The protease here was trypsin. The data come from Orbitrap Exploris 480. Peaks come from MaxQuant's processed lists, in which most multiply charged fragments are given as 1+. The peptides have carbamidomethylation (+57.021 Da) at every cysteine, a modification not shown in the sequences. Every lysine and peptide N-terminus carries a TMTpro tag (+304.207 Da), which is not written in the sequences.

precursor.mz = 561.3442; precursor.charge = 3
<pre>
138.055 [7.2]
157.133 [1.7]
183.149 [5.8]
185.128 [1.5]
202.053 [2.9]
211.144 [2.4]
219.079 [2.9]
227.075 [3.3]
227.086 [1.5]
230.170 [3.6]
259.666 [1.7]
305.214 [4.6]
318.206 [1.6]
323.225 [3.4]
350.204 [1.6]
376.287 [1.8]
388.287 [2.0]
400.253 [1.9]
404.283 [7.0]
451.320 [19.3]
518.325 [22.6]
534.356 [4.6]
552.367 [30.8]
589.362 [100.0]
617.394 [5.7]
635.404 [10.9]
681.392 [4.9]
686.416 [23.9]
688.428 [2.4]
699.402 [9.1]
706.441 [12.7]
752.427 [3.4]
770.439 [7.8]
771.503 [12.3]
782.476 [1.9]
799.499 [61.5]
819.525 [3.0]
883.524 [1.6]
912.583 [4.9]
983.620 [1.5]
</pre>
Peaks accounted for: y_1 (451.32) | y_2 (552.37) | y_3 (699.40) | y_3²⁺ (350.20) | y_4 (770.44) | y_5 (883.52) | b_1 (404.28) | b_2 (518.33) | b_3 (589.36) | b_4 (686.42) | b_5 (799.50) | b_6 (912.58) | b_7 (983.62) | y_2-H2O (534.36) | y_3-CH4SO (635.40) | y_3-H2O (681.39) | y_3-CH4SO²⁺ (318.21) | y_4-CH4SO (706.44) | y_4-H2O (752.43) | y_5-CH4SO (819.53) | b_5-NH3 (782.48) | a_1 (376.29) | a_5 (771.50) | int. IA-CO (157.13) | int. PI-CO (183.15) | int. IA (185.13) | int. PI (211.14) | int. AM(ox) (219.08) | tag ion (305.21)
Proposed peptide: VNAPIIAM(ox)TK
Confidence in the match: secure, 99%
PTMs: oxidation on M8 | Molecular formula: C63[13C]14H134N14[15N]4O20S | Monoisotopic mass: 1681.0094 Da | Precursor error: +0.8 ppm | Backbone bonds with an ion: 9 of 9 | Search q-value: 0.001 | Neutral mass: 1681.011 Da